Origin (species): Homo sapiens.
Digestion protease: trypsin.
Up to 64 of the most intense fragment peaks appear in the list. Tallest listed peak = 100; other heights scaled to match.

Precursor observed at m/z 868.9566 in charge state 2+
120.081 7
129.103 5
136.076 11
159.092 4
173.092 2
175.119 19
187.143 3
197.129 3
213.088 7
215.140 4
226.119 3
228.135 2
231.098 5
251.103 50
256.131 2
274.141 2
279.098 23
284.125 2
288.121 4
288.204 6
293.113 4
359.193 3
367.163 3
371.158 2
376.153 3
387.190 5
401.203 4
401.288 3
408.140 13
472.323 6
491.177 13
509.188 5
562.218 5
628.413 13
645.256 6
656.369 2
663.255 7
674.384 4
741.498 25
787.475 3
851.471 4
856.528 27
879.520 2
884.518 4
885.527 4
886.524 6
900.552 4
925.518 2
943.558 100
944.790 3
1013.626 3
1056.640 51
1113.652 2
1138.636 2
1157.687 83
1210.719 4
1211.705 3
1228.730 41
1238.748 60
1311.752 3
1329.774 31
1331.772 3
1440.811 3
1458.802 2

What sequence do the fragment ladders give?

With m/z 868.9566 and charge 2+, the precursor has a neutral mass of 1735.899 Da.

The y ladder begins at 19.018 (water plus a proton) and is read from the C-terminus:
y1 175.119: +156.101 = R
y2 288.204: +113.085 = L/I
y3 401.288: +113.084 = L/I
y4 472.323: +71.035 = A
y(n) 628.413: +156.090 = a gap that could be R, or G + V
y(n) 741.498: +113.085 = L/I
y(n) 856.528: +115.030 = D
y(n) 943.558: +87.030 = S
y(n) 1056.640: +113.082 = L/I
y(n) 1157.687: +101.047 = T
y(n) 1228.730: +71.043 = A
y(n) 1329.774: +101.044 = T
y(n) 1458.802: +129.028 = E
How far from the last y ion to MH+? 278.10 = a gap that could be D + Y, or F + M

b ions read from the N-terminal end; the starting point is a proton (1.007):
b2 279.098: +278.091 = a gap that could be D + Y, or F + M, or M + M(+15.99)
b3 408.140: +129.042 = E
b4 509.188: +101.048 = T

Partial sequence: [278.091 Da]ETATLSDL[156.090 Da]ALLR. L is written for L/I.

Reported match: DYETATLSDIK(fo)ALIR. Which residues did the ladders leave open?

DY weighs 278.090, for the gap of 278.091.
K(fo) weighs 156.090, for the gap of 156.090.
The peptide's calculated mass is 1735.899 Da.

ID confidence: 90%
Fragment annotation: y1 = 175.119, y2 = 288.204, y3 = 401.288, y4 = 472.323, y5 = 628.413, y6 = 741.498, y7 = 856.528, y8 = 943.558, y9 = 1056.640, y10 = 1157.687, y11 = 1228.730, y12 = 1329.774, y13 = 1458.802, b2 = 279.098, b3 = 408.140, b4 = 509.188, y11-18 = 1210.719, y11-17 = 1211.705, y12-18 = 1311.752, y13-18 = 1440.811, b4-18 = 491.177, b5-18 = 562.218, b6-18 = 663.255, a2 = 251.103, internal TA = 173.092, internal TL-28 = 187.143, internal TL-18 = 197.129, internal ET-18 = 213.088, internal TL = 215.140, internal K(fo)A = 228.135, internal ET = 231.098, internal TAT-18 = 256.131, internal TAT = 274.141, internal YE = 293.113, immonium Y = 136.076